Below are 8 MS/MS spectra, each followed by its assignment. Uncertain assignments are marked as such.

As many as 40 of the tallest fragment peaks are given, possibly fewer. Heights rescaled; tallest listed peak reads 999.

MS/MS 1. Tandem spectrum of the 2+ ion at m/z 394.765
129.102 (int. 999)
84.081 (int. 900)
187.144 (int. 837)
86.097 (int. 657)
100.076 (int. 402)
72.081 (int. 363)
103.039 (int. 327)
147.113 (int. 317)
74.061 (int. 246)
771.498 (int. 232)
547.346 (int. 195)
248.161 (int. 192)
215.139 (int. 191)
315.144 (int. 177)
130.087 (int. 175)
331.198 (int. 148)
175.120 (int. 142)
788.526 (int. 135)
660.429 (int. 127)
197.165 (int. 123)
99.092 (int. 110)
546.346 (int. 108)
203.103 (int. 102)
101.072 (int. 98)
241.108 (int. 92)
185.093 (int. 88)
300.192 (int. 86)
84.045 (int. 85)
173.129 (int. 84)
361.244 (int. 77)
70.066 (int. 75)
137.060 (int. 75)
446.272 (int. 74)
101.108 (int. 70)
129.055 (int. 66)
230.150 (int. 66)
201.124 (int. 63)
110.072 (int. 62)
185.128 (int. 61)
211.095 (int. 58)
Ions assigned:
y1+ +K 147.113
y2+ +T 248.161
y3+ +L 361.244
y5+ +SV 547.346
y6+ +L 660.429
y1-H2O+ 129.102
y1-NH3+ 130.087
y2-H2O+ 230.150
a1+ 101.108
precursor+ 788.526
LSV internal 300.192
Imm-V 72.081
Imm-T 74.061
Imm-K-NH3 84.081
Imm-L/I 86.097
Peptide: KLSVLTK - good
Theoretical neutral mass: 787.5167 Da
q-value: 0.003

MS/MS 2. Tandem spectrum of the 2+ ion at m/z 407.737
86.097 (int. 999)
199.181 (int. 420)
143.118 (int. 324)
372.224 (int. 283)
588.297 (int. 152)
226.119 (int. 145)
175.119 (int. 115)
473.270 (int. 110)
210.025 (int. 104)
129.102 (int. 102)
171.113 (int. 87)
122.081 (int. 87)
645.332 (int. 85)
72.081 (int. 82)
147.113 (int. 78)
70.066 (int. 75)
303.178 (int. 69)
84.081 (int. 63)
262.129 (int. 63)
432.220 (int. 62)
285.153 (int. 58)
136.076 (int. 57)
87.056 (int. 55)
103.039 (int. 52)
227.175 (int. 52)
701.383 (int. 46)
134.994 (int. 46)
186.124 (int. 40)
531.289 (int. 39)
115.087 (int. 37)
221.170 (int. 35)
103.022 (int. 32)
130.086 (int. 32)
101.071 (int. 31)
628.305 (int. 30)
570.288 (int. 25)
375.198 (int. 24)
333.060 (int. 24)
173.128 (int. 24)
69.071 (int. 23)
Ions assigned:
y1+ +K 147.113
y3+ +PQ 372.224
y4+ +T 473.270
y5+ +D 588.297
y6+ +I 701.383
b2+ +II 227.175
y1-H2O+ 129.102
y1-NH3+ 130.086
y5-H2O+ 570.288
a2+ 199.181
PQ internal 226.119
Imm-P 70.066
Imm-K-NH3 84.081
Imm-L/I 86.097
Imm-Q 101.071
Peptide: IIDTPQK - good
Theoretical neutral mass: 813.4596 Da
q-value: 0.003

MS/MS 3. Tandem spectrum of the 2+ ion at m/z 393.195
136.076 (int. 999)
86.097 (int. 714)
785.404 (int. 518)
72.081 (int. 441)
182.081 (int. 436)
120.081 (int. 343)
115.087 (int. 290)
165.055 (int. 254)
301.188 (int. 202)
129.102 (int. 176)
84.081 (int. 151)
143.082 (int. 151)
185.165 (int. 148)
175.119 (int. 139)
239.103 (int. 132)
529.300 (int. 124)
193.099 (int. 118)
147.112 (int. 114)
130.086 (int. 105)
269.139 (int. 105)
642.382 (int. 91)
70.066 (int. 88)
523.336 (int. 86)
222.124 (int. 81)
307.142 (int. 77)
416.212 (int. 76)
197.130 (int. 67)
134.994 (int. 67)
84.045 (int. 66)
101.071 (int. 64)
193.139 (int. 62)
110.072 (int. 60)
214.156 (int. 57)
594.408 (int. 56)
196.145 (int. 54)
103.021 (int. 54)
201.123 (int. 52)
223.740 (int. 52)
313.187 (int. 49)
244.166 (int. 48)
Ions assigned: no assignments
Peptide: not identified

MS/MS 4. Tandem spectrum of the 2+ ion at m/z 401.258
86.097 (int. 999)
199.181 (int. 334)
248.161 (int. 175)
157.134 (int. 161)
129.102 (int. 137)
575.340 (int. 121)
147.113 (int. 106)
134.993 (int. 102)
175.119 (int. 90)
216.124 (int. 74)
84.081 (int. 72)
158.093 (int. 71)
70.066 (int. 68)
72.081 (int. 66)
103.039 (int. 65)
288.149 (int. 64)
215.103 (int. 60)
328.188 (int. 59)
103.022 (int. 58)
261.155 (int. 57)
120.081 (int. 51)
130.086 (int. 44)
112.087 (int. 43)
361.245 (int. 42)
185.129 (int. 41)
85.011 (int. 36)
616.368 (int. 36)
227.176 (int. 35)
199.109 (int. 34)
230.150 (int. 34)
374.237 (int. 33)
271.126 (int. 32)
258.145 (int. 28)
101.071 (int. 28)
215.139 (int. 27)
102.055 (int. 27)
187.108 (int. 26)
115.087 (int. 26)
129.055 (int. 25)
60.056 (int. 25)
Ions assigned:
y1+ +K 147.113
y2+ +T 248.161
y3+ +I 361.245
y5+ +DV 575.340
b2+ +LI 227.176
y1-H2O+ 129.102
y1-NH3+ 130.086
y2-H2O+ 230.150
a2+ 199.181
DV-CO internal 187.108
DV internal 215.103
IT internal 215.139
IDV internal 328.188
Imm-V 72.081
Imm-K-NH3 84.081
Imm-L/I 86.097
Peptide: LIDVITK - speculative; alternatively ILDVLTK - speculative
I/L variants: identical fragment masses.

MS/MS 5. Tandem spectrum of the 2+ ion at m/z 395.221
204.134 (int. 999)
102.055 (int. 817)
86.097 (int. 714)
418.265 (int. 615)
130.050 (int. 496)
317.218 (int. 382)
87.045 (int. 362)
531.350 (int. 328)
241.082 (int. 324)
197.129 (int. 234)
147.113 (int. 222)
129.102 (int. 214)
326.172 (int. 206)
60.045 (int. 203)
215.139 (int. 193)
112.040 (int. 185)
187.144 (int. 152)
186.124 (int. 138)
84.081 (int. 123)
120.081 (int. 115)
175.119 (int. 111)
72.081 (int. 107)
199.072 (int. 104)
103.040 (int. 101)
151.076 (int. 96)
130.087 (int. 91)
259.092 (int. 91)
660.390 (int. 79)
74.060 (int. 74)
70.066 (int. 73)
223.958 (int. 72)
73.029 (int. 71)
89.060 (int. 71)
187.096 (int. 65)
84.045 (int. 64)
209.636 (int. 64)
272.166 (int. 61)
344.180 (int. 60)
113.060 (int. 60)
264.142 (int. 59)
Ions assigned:
y1+ +K 147.113
y2+ +G 204.134
y3+ +L 317.218
y4+ +T 418.265
y4++ 209.636
y5+ +I 531.350
y6+ +E 660.390
b1+ +(+42.01)-S 130.050
b2+ +E 259.092
y1-H2O+ 129.102
y1-NH3+ 130.087
y2-H2O+ 186.124
b2-H2O+ 241.082
a1+ 102.055
a3+ 344.180
IT-CO internal 187.144
IT-H2O internal 197.129
IT internal 215.139
Imm-S 60.045
Imm-T 74.060
Imm-E-H2O 84.045
Imm-K-NH3 84.081
Imm-L/I 86.097
Peptide: (+42.01)-SEITLGK - good
Theoretical neutral mass: 788.4280 Da
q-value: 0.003

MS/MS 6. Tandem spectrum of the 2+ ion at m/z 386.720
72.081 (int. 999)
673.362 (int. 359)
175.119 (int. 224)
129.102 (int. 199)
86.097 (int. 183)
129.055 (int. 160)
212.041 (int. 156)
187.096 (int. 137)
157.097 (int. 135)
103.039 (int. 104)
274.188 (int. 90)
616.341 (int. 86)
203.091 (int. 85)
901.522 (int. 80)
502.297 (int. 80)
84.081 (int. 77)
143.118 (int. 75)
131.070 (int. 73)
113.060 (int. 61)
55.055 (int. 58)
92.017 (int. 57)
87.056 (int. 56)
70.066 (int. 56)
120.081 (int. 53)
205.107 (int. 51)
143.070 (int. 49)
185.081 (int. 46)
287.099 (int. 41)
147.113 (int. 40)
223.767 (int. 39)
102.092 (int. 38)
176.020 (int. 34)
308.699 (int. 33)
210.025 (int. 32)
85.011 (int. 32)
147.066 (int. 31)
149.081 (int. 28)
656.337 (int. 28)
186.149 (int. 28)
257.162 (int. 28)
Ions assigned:
y1+ +R 175.119
y2+ +V 274.188
y4+ +DI 502.297
y5+ +N 616.341
y6+ +G 673.362
b2+ +VG 157.097
y2-NH3+ 257.162
y6-NH3+ 656.337
a2+ 129.102
GND internal 287.099
Imm-V 72.081
Imm-L/I 86.097
Imm-N 87.056
Peptide: VGNDIVR - tentative; alternatively VGNDLVR - tentative
I/L variants: identical fragment masses.

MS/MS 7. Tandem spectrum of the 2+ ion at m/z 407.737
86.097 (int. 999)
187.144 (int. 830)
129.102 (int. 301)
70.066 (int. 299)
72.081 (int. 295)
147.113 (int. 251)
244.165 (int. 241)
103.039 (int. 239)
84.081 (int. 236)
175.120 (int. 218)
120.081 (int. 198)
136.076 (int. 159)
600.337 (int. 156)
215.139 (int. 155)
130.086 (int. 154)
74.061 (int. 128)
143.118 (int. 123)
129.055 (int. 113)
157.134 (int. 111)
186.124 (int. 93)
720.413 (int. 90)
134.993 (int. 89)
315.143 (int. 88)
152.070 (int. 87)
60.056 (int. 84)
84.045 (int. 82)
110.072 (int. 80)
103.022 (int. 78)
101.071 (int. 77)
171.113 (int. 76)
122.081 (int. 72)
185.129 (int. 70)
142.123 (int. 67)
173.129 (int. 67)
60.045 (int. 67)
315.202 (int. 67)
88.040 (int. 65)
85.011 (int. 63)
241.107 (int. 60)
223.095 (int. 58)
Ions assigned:
y1+ +K 147.113
y2+ +P 244.165
y3+ +A 315.202
y6+ +VAD 600.337
b2+ +TI 215.139
y1-H2O+ 129.102
y1-NH3+ 130.086
a1+ 74.061
a2+ 187.144
VA-CO internal 143.118
VA internal 171.113
Imm-P 70.066
Imm-V 72.081
Imm-K-NH3 84.081
Imm-L/I 86.097
Imm-D 88.040
Peptide: TIVADAPK - fair

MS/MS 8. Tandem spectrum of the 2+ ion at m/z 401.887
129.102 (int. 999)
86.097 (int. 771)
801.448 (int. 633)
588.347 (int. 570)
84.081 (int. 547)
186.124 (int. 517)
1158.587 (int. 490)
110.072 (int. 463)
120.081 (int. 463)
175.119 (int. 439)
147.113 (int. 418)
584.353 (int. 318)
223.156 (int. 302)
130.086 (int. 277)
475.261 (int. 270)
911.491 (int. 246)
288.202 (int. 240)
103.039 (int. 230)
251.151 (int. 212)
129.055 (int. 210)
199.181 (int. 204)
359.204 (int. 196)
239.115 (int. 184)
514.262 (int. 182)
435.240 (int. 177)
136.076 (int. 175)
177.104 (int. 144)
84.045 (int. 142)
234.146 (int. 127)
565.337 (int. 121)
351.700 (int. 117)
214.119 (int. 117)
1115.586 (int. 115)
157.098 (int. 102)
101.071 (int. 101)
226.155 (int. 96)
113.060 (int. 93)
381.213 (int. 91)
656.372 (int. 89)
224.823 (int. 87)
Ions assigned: no assignments
Peptide: none found

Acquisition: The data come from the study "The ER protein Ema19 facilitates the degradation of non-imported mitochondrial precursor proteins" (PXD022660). The study's record names Chlamydomonas reinhardtii and Saccharomyces cerevisiae. The sample: material: cell lysate; medium: full medium with 2% glucose; extract: GFP-Trap co-immunoprecipitation, on-bead tryptic digest. Protease: trypsin. Tandem mass spectra were obtained on Q Exactive HF. Note that fragments of known charge are reported as if singly charged.